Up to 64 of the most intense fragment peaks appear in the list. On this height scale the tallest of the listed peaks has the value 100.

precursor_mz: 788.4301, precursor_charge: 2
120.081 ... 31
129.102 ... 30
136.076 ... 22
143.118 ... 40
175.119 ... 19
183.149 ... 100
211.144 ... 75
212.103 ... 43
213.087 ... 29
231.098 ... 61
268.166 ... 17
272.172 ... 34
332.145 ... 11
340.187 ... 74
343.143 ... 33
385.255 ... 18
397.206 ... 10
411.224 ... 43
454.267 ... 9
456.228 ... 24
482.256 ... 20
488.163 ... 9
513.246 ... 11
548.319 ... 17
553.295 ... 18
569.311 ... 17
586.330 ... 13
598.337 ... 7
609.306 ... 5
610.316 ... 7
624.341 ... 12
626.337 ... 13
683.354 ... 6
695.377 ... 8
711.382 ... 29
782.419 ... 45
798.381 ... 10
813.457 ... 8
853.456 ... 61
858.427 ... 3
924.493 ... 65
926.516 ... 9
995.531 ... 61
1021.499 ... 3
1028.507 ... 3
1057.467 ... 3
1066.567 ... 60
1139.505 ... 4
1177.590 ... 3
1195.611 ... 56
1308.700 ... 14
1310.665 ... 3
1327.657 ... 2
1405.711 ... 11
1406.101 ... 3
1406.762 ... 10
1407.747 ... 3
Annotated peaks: {"imm. Y": 136.08, "a2": 143.12, "y1": 175.12, "IP-CO internal": 183.15, "IP internal": 211.14, "b3": 268.17, "y2": 272.17, "PLE internal": 340.19, "y3": 385.26, "PLEA internal": 411.22, "y4": 548.32, "PLEAAA internal": 553.30, "y5": 711.38, "y6": 782.42, "y7": 853.46, "y8": 924.49, "y9": 995.53, "y10": 1066.57, "y11-H2O": 1177.59, "y11": 1195.61, "y12": 1308.70}
Proposed peptide: GIPLEAAAAAYYLPR
Chance of being right: 99%
PTMs: none
Molecular formula: C74H114N18O20
Calculated mass: 1574.8457 Da
Matched intensity: 64%
Protein: Nuclear receptor corepressor 2 (Ncor2, Q9WU42)
Measured neutral mass: 1574.846 Da
Order not shown by the fragments: G1-P3

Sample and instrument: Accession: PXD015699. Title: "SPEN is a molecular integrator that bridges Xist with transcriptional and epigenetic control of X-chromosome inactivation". The sample material stems from Mus musculus. Recorded for this sample: material: nuclear extract; extract: GFP-trap immunoprecipitate. The digestion used trypsin. Recorded with HCD fragmentation (instrument: Q Exactive HF-X).